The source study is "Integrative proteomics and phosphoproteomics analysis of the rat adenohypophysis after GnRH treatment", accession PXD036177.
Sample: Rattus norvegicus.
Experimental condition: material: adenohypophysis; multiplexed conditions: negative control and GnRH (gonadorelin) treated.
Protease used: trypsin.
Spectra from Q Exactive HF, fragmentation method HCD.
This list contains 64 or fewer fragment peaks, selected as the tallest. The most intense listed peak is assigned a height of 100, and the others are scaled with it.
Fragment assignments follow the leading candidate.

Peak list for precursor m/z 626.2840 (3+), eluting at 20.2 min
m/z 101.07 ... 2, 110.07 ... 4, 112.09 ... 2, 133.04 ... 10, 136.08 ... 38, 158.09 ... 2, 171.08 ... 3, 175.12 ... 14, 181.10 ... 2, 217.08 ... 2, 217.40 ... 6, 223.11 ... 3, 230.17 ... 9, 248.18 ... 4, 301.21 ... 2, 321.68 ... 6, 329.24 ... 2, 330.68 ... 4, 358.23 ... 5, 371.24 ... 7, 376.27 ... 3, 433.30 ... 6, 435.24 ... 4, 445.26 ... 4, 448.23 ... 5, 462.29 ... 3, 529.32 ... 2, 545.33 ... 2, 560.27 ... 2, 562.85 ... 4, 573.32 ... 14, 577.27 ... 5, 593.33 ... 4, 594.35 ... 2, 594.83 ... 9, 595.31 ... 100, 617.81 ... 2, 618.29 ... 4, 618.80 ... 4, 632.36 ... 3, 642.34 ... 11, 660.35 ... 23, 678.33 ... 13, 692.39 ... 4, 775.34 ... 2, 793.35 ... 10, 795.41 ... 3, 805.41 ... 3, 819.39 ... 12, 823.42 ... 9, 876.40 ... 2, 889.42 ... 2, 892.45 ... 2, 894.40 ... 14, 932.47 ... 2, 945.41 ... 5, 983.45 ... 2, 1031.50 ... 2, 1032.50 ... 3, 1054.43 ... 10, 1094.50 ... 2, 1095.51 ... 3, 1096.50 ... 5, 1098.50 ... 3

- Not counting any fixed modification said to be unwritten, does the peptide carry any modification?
  Yes, the peptide bears a TMT 6/10/11-plex tag on the N-terminus, carbamidomethylation on C6 and carbamidomethylation on C11.

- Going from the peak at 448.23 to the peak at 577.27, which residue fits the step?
  For a gap of 129.04, the match is glutamate (E), with residue mass 129.04.

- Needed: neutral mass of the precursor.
  Evaluating 3 × (m/z − 1.00728) gives 1875.830 Da.

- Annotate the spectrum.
  101.07 is Imm-Q; 112.09 is Imm-R-NH3; 133.04 is Imm-C(cam); 136.08 is Imm-Y; 158.09 is y1-NH3; 175.12 is y1; 217.08 is internal TD; 230.17 is whole tag; 358.23 is b1; 445.26 is b2; 448.23 is y3; 545.33 is a3; 573.32 is b3; 577.27 is y4; 632.36 is a4; 642.34 is b4-H2O; 660.35 is b4; 678.33 is y5; 775.34 is y6-H2O; 793.35 is y6; 805.41 is b5-H2O; 823.42 is b5; 894.40 is y7; 983.45 is b6; 1054.43 is y8

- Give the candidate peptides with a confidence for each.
  [+229.1629]-QSQSYC[+57.0215]TDTEC[+57.0215]LR (0.99)

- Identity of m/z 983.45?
  It is b6 at m/z 983.45: the first 6 residues (QSQSYC), charge 1+.

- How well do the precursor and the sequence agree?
  Error in ppm: +0.4 (calculated m/z 626.2837).